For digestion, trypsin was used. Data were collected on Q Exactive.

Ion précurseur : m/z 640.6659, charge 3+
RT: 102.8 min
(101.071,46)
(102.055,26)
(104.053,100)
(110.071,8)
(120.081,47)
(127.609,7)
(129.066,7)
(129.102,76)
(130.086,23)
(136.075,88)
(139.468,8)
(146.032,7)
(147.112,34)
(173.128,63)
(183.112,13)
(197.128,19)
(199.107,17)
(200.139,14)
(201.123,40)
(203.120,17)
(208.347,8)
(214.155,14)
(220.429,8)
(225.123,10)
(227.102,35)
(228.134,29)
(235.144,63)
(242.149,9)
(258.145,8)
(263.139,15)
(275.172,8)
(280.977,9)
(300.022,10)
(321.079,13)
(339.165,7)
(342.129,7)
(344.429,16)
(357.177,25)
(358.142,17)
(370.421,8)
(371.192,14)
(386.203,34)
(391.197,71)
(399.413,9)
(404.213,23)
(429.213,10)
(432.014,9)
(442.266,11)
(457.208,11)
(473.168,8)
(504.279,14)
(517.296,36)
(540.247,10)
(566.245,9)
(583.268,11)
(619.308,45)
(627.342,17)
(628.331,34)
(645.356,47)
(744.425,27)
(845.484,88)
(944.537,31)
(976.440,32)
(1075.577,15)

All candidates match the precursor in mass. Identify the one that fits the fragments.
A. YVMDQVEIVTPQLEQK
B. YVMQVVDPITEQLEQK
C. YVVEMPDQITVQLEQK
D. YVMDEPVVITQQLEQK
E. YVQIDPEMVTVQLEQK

Selected: E, YVQIDPEMVTVQLEQK. Looking at matched b and y ions, we get 6 for A, 6 for B, 8 for C, 6 for D and 13 for E.

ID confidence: firm, 99%
Annotated peaks: 147.112 (y(1)), 275.172 (y(2)), 404.213 (y(3)), 517.296 (y(4)), 645.356 (y(5)), 744.425 (y(6)), 944.537 (y(8)), 1075.577 (y(9)), 263.139 (b(2)), 391.197 (b(3)), 504.279 (b(4)), 619.308 (b(5)), 976.440 (b(8)), 129.102 (y(1)-18), 130.086 (y(1)-17), 258.145 (y(2)-17), 386.203 (y(3)-18), 627.342 (y(5)-18), 628.331 (y(5)-17), 235.144 (a(2)), 173.128 (internal VT-28), 183.112 (internal VT-18), 199.107 (internal PE-28), 200.139 (internal VQ-28), 201.123 (internal VT), 214.155 (internal QI-28), 227.102 (internal PE), 228.134 (internal VQ), 242.149 (internal QI), 342.129 (internal DPE), 357.177 (internal QID), 358.142 (internal PEM), 371.192 (internal QLE), 442.266 (internal TVQL), 457.208 (internal PEMV), 473.168 (internal DPEM), 101.071 (immonium Q), 102.055 (immonium E), 104.053 (immonium M), 136.075 (immonium Y)